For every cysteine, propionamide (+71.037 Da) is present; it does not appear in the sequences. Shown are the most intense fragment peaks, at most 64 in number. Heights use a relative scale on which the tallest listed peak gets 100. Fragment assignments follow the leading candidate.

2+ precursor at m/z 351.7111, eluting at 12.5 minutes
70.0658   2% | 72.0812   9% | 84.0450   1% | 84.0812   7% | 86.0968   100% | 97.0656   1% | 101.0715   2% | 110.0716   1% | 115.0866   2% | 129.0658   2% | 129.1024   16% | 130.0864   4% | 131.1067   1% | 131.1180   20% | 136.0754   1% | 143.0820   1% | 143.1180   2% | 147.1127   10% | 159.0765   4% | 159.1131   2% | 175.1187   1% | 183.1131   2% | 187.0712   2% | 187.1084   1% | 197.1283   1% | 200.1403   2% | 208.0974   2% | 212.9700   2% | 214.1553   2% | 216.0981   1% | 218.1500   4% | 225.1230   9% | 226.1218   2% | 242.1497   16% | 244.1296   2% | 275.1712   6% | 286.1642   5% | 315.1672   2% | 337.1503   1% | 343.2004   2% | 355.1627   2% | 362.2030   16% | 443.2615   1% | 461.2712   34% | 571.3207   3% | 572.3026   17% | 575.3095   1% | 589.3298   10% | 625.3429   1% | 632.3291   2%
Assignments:
147.1127 → y1
218.1500 → y2
275.1712 → y3
362.2030 → y4
461.2712 → y5
589.3298 → y6
242.1497 → b2
129.1024 → y1-H2O
130.0864 → y1-NH3
200.1403 → y2-H2O
443.2615 → y5-H2O
571.3207 → y6-H2O
572.3026 → y6-NH3
286.1642 → y6-H2O 2+
225.1230 → b2-NH3
214.1553 → a2
343.2004 → prec-NH3 2+
129.0658 → internal GA
159.1131 → internal VS-CO
187.1084 → internal VS
216.0981 → internal SGA
244.1296 → internal VSG
315.1672 → internal QVS
72.0812 → imm. V
84.0450 → imm. Q-NH3
84.0812 → imm. K-NH3
86.0968 → imm. L/I
101.0715 → imm. Q
Best candidate: LQVSGAK - 0.99
Modifications: none
Calculated monoisotopic mass: 701.4072 Da
Bonds covered: 6 of 6
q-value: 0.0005
Protein's organism: Bos taurus
Precursor neutral mass: 701.408 Da

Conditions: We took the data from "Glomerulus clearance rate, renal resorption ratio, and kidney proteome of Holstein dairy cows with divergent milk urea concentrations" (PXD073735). The biological source of the sample is Bos taurus. Sample conditions: strain: German Holstein; material: kidney cortex and medulla; medium: total mixed ration, 15% crude protein. Digested with trypsin. The measurements were made on Q Exactive HF.